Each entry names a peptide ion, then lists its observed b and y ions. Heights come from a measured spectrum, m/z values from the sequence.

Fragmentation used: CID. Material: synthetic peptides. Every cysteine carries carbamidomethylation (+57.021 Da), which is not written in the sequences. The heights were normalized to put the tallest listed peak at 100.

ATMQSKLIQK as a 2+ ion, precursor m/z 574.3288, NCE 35
173.092 / 2% <b2>
275.171 / 13% <y2>
304.133 / 1% <b3>
388.255 / 16% <y3>
422.766 / 10% <y7^2+>
432.191 / 5% <b4>
488.286 / 100% <y8^2+>
501.340 / 30% <y4>
519.223 / 6% <b5>
538.810 / 41% <y9^2+>
629.434 / 16% <y5>
647.318 / 5% <b6>
716.466 / 54% <y6>
760.402 / 16% <b7>
844.525 / 26% <y7>
873.486 / 36% <b8>
975.566 / 18% <y8>
1001.545 / 22% <b9>

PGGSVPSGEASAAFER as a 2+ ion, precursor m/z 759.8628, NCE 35
299.135 / 3% <b4>
398.203 / 7% <b5>
451.230 / 1% <y3>
522.267 / 2% <y4>
561.265 / 6% <y11^2+>
593.304 / 1% <y5>
610.799 / 2% <y12^2+>
680.336 / 3% <y6>
751.373 / 3% <y7>
880.416 / 2% <y8>
937.437 / 4% <y9>
1024.469 / 3% <y10>
1121.522 / 100% <y11>
1220.591 / 2% <y12>
1344.607 / 1% <b15>

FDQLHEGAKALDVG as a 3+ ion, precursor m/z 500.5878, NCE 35
175.108 / 2% <y2>
263.103 / 6% <b2>
321.156 / 1% <b5^2+>
385.677 / 3% <b6^2+>
391.161 / 2% <b3>
414.188 / 1% <b7^2+>
449.706 / 1% <b8^2+>
474.256 / 1% <y5>
549.272 / 2% <b10^2+>
555.301 / 11% <y11^2+>
602.351 / 2% <y6>
605.814 / 8% <b11^2+>
619.330 / 31% <y12^2+>
641.304 / 3% <b5>
663.328 / 100% <b12^2+>
673.388 / 1% <y7>
676.844 / 18% <y13^2+>
712.862 / 92% <b13^2+>
730.409 / 3% <y8>
898.405 / 2% <b8>

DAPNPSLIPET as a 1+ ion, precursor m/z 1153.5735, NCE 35
459.245 / 1% <y4>
695.336 / 7% <b7>
756.414 / 6% <y7>
808.420 / 100% <b8>
967.509 / 11% <y9>
1034.515 / 10% <b10>
1038.547 / 2% <y10>

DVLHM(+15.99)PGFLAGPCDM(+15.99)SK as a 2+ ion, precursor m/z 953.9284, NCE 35
381.180 / 5% <y3>
465.246 / 19% <b4>
496.207 / 1% <y4>
497.720 / 2% <y9^2+>
549.276 / 3% <b10^2+>
612.281 / 37% <b5>
721.809 / 3% <y13^2+>
753.291 / 9% <y6>
766.355 / 2% <b7>
790.339 / 21% <y14^2+>
810.312 / 26% <y7>
846.881 / 12% <y15^2+>
881.349 / 24% <y8>
896.415 / 7% <y16^2+>
913.424 / 34% <b8>
994.433 / 12% <y9>
1026.508 / 11% <b9>
1097.545 / 18% <b10>
1141.502 / 4% <y10>
1154.566 / 6% <b11>
1198.523 / 5% <y11>
1295.576 / 100% <y12>
1411.650 / 1% <b13>
1442.611 / 14% <y13>
1526.677 / 6% <b14>
1579.670 / 1% <y14>

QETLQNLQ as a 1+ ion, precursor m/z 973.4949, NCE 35
374.203 / 7% <y3>
472.240 / 11% <b4>
502.262 / 30% <y4>
600.299 / 19% <b5>
615.346 / 15% <y5>
714.342 / 30% <b6>
716.394 / 30% <y6>
827.426 / 100% <b7>

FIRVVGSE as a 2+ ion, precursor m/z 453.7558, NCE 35
148.060 / 34% <y1>
235.092 / 22% <y2>
261.160 / 18% <b2>
292.114 / 37% <y3>
308.202 / 1% <b5^2+>
323.680 / 3% <y6^2+>
336.713 / 1% <b6^2+>
380.229 / 16% <b7^2+>
391.182 / 17% <y4>
417.261 / 24% <b3>
490.251 / 13% <y5>
516.329 / 21% <b4>
615.398 / 100% <b5>
646.352 / 73% <y6>
672.419 / 31% <b6>
759.451 / 59% <b7>

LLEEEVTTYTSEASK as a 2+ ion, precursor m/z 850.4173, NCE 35
356.218 / 3% <b3>
434.225 / 5% <y4>
443.711 / 5% <y8^2+>
485.261 / 5% <b4>
521.257 / 19% <y5>
608.291 / 3% <y11^2+>
614.303 / 16% <b5>
622.304 / 38% <y6>
672.812 / 8% <y12^2+>
713.372 / 43% <b6>
737.333 / 30% <y13^2+>
785.368 / 57% <y7>
793.875 / 19% <y14^2+>
814.419 / 78% <b7>
886.415 / 41% <y8>
915.467 / 14% <b8>
987.463 / 100% <y9>
1078.530 / 16% <b9>
1086.531 / 41% <y10>
1179.578 / 14% <b10>
1215.574 / 22% <y11>
1266.610 / 8% <b11>
1344.617 / 11% <y12>
1395.653 / 3% <b12>
1466.690 / 3% <b13>
1473.659 / 11% <y13>
1553.722 / 5% <b14>

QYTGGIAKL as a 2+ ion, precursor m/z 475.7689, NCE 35
222.663 / 3% <y4^2+>
260.197 / 55% <y2>
292.129 / 19% <b2>
330.208 / 23% <y7^2+>
331.234 / 100% <y3>
393.177 / 20% <b3>
410.222 / 64% <b8^2+>
411.740 / 7% <y8^2+>
444.318 / 28% <y4>
450.198 / 1% <b4>
501.340 / 22% <y5>
507.220 / 3% <b5>
558.361 / 46% <y6>
620.304 / 7% <b6>
659.409 / 50% <y7>
691.341 / 20% <b7>
819.436 / 16% <b8>
822.472 / 20% <y8>

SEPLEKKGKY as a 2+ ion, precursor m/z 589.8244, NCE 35
217.082 / 3% <b2>
367.198 / 3% <y3>
481.787 / 100% <y8^2+>
495.293 / 2% <y4>
499.287 / 20% <b9^2+>
556.261 / 3% <b5>
623.388 / 4% <y5>
752.430 / 3% <y6>
812.451 / 1% <b7>
865.514 / 1% <y7>
962.567 / 8% <y8>

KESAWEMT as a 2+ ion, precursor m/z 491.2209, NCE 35
251.106 / 24% <y2>
258.145 / 7% <b2>
345.177 / 7% <b3>
366.172 / 5% <b6^2+>
380.149 / 25% <y3>
416.214 / 17% <b4>
431.692 / 37% <b7^2+>
566.228 / 15% <y4>
602.293 / 58% <b5>
637.265 / 5% <y5>
724.297 / 5% <y6>
731.336 / 69% <b6>
853.340 / 3% <y7>
862.376 / 100% <b7>